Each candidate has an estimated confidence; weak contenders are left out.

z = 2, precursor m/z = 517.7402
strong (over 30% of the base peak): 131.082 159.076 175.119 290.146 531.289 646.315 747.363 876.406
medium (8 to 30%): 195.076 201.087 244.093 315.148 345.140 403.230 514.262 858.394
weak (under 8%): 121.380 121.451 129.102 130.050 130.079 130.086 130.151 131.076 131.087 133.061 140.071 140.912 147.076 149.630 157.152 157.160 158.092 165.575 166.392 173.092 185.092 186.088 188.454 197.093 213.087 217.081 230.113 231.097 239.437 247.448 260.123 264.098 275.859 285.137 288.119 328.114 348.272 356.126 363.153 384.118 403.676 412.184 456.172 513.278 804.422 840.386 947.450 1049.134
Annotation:
m/z 175.12: y1 +R
m/z 290.15: y2 +D
m/z 403.23: y3 +I
m/z 531.29: y4 +Q
m/z 646.32: y5 +D
m/z 747.36: y6 +T
m/z 876.41: y7 +E
m/z 947.45: y8 +A
m/z 159.08: b2 +SA
m/z 288.12: b3 +E
m/z 158.09: y1-17
m/z 513.28: y4-18
m/z 514.26: y4-17
m/z 315.15: y5-17^2
m/z 858.39: y7-18
m/z 131.08: a2
m/z 260.12: a3
m/z 173.09: internal-AE-28
m/z 201.09: internal-AE
m/z 213.09: internal-ET-18
m/z 217.08: internal-TD
m/z 231.10: internal-ET
m/z 244.09: internal-DQ
m/z 345.14: internal-TDQ
Suggested sequence: SAETDQIDR (very strong, 99%)
Calculated monoisotopic mass: 1033.4676 Da
Intensity explained: 86%
Backbone bonds with an ion: 8 of 8
Source protein: Light-independent protochlorophyllide reductase iron-sulfur ATP-binding protein (bchL, A0A2K8UIM6)
Organism: Candidatus Thiodictyon
Observed mass: 1033.466 Da

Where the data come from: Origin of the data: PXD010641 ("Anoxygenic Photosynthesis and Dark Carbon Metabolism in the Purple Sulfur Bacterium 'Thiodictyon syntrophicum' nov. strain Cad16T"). Species of origin: Candidatus Thiodictyon syntrophicum str. Cad16. Purple sulfur bacterium str. Cad16T cultures were incubated in dialysis bags in the Lake Cadagno chemocline for three months. Samples were taken during day (light) and night (dark) to compare the proteome by label-free quantitative proteomics. The sample: strain: Cad16T; genome: GCA_002813775.1; material: cells from in situ dialysis bag culture; medium: autotrophic Pfennig's medium II; setting: Lake Cadagno chemocline, in situ. Cleaved with trypsin. Acquisition: HCD on Q Exactive.